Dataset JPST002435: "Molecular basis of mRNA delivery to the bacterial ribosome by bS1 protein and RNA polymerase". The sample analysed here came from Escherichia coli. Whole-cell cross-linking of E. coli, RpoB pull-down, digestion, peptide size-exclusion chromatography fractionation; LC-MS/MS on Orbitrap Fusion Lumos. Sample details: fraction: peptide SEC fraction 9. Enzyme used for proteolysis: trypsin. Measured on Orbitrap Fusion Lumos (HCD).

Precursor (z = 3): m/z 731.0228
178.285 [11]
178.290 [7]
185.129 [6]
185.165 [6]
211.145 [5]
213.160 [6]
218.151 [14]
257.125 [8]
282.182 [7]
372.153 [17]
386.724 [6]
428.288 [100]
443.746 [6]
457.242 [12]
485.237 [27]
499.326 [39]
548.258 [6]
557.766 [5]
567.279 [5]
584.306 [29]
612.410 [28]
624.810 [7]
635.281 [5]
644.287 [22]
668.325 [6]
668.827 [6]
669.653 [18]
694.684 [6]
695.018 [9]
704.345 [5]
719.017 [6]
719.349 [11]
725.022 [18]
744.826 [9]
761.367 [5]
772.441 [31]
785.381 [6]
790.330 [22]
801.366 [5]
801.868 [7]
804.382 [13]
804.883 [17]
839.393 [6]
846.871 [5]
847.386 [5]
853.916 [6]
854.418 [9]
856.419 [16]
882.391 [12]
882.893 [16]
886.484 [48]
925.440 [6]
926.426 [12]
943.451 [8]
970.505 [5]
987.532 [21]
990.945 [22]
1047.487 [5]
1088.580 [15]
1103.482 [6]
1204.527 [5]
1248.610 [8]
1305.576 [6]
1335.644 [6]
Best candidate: AGQDIVSNASC(cam)TTNC(cam)LAPLAK, 99%
Chemical formula: C89H151N27O33S2
Calculated monoisotopic mass: 2190.0409 Da
Bond coverage: 15 of 20
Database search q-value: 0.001
Source protein: Glyceraldehyde-3-phosphate dehydrogenase A (gapA, P0A9B4)
Position in protein: 140-160
Organism: Escherichia coli
Order not shown by the fragments: A1-Q3, S7-N8, P18-L19, A20-K21
Ions assigned: 218.15 = y2+; 428.29 = y4+; 499.33 = y5+; 612.41 = y6+; 772.44 = y7+; 386.72 = y7++; 886.48 = y8+; 443.75 = y8++; 987.53 = y9+; 1088.58 = y10+; 1248.61 = y11+; 624.81 = y11++; 1335.64 = y12+; 668.33 = y12++; 804.38 = y15++; 853.92 = y16++; 257.13 = b3+; 372.15 = b4+; 485.24 = b5+; 584.31 = b6+; 785.38 = b8+; 856.42 = b9+; 943.45 = b10+; 1103.48 = b11+; 1204.53 = b12+; 1305.58 = b13+; 970.51 = y9-NH3+; 567.28 = b6-NH3+; 839.39 = b9-NH3+; 925.44 = b10-H2O+; 926.43 = b10-NH3+; 457.24 = a5+; 725.02 = parent-H2O+++; 185.13 = internal LA; 185.17 = internal IV-CO; 211.15 = internal PL; 213.16 = internal IV; 282.18 = internal LAP; 668.83 = y12++ isotope; 804.88 = y15++ isotope; 854.42 = y16++ isotope